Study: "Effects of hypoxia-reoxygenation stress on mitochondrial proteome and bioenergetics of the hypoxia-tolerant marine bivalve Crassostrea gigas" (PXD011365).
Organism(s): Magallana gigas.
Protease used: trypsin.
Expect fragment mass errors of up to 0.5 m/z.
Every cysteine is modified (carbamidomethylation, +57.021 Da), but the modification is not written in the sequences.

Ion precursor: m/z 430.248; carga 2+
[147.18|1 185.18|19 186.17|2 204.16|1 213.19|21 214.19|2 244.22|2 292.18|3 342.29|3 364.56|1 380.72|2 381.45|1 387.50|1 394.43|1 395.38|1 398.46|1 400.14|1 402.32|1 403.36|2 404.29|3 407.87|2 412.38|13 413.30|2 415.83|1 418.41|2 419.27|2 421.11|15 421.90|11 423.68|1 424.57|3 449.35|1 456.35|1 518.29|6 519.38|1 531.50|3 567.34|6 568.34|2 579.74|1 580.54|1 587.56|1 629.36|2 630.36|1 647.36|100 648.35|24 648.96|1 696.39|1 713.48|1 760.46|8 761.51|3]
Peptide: VLENTGVK
ID confidence: secure
Competing matches: none close
Calculated monoisotopic mass: 858.4811 Da
Bond coverage: 4 of 7
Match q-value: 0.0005
Neutral mass: 858.481 Da
Interpreted peaks:
185.18: a2
213.19: b2
342.29: b3
380.72: y7^2
404.29: y4
421.11: precursor-H2O^2
518.29: y5
519.38: y5 M+1
647.36: y6
648.35: y6 M+1
760.46: y7
761.51: y7 M+1